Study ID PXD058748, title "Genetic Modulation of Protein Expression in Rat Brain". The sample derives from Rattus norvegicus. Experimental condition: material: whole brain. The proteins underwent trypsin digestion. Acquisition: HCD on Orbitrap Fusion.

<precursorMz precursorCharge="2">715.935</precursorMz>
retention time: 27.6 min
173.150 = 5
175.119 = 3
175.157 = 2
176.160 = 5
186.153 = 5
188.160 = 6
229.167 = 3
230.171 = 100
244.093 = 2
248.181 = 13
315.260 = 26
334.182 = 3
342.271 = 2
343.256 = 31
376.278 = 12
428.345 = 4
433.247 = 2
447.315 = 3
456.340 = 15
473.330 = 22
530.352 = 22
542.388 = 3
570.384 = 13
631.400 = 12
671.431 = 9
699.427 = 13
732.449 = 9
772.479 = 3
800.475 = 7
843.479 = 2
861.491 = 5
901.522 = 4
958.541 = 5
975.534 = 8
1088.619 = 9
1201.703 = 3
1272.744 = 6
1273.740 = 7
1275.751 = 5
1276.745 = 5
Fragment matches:
| m/z | ion |
|---|---|
| 376.278 | y1 |
| 473.330 | y2 |
| 530.352 | y3 |
| 631.400 | y4 |
| 732.449 | y5 |
| 861.491 | y6 |
| 975.534 | y7 |
| 1088.619 | y8 |
| 343.256 | b1 |
| 456.340 | b2 |
| 570.384 | b3 |
| 699.427 | b4 |
| 800.475 | b5 |
| 901.522 | b6 |
| 958.541 | b7 |
| 843.479 | y6-H2O |
| 315.260 | a1 |
| 428.345 | a2 |
| 542.388 | a3 |
| 671.431 | a4 |
| 772.479 | a5 |
| 244.093 | int NE |
| 230.171 | cleaved tag |
Peptide: (tmt)-ILNETTGPK(tmt), probability 0.99
Calculated mass: 1429.8546 Da
Share of listed intensity explained: 81%
Backbone bonds with an ion: 8 of 8
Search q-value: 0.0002
Protein's organism: Rattus norvegicus
Observed mass: 1429.855 Da
Order not fixed by the main ion series: none